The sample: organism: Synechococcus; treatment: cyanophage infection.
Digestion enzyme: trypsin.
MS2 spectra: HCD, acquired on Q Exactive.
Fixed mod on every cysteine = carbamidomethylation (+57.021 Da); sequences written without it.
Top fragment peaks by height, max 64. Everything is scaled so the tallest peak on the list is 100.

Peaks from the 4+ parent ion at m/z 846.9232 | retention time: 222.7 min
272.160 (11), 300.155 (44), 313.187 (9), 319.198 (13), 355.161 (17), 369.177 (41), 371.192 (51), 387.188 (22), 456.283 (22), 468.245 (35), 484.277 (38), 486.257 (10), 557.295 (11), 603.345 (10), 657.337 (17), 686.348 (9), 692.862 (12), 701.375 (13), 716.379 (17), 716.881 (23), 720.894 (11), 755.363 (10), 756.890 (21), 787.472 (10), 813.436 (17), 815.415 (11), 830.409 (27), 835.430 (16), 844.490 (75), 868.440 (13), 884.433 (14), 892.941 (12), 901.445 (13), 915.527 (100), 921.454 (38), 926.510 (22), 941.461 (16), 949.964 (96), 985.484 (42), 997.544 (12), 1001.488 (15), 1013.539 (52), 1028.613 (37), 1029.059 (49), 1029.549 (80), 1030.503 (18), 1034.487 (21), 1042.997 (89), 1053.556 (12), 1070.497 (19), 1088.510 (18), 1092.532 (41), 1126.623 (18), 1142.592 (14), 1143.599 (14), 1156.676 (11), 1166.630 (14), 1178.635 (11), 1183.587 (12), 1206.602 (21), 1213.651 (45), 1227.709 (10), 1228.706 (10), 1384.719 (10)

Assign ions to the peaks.
y9+ = 926.51; y10+ +S = 1013.54; y11+ +I = 1126.62; y12+ +S = 1213.65; y14++ +NL = 720.89; y16++ +ND = 835.43; y17++ +D = 892.94; y18++ +G = 921.45; y19++ +G = 949.96; y20++ +A = 985.48; y21++ +D = 1043.00; y22++ +V = 1092.53; b3+ +DAI = 300.16; b4+ +S = 387.19; b5+ +V = 486.26; b6+ +A = 557.30; b10+ = 1001.49; b11+ +S = 1088.51; y17-NH3++ = 884.43; y21-NH3++ = 1034.49; b4-H2O+ = 369.18; b5-H2O+ = 468.25; b8-H2O+ = 755.36; b9-H2O+ = 868.44; b11-H2O+ = 1070.50; b12-H2O+ = 1183.59; a3+ = 272.16

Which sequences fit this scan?
DAISVAESLDSLVDAGGDNDNLSISGSHSNLIAK
Reliability: strong, 90%

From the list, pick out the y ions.
y9, y10, y11, y12, y14, y16, y17, y18, y19, y20, y21 and y22.

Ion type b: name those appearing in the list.
b3, b4, b5, b6, b10 and b11.